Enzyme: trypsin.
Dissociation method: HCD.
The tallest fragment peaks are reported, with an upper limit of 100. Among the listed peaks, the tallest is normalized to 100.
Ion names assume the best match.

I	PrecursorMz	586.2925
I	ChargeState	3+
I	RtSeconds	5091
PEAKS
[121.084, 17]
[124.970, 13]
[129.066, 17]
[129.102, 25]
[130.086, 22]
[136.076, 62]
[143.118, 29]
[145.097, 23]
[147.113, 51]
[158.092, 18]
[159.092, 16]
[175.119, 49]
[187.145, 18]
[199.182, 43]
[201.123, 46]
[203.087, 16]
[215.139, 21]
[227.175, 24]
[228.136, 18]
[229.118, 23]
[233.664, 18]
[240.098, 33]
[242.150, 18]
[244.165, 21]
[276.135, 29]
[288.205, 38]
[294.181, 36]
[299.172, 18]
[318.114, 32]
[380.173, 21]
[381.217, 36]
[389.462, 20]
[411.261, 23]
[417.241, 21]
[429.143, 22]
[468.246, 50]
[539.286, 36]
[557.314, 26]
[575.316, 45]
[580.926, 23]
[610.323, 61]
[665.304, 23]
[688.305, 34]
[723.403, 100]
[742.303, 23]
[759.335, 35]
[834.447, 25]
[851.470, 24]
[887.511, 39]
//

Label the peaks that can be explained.
m/z 723.40: y7+
m/z 610.32: y6+
m/z 147.11: y1+
m/z 468.25: y4+
m/z 294.18: y2+
m/z 539.29: y5+
m/z 381.22: y3+
m/z 759.34: b7+
m/z 688.31: b6+
m/z 318.11: b3+
m/z 129.10: y1-H2O+
m/z 834.45: y8-NH3+
m/z 851.47: y8+
m/z 742.30: b7-NH3+
m/z 130.09: y1-NH3+
m/z 203.09: b2+

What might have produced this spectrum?
MADLEQAFQLAASSFK [99%]

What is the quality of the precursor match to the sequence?
Expected m/z 586.2907; deviation +3.1 ppm.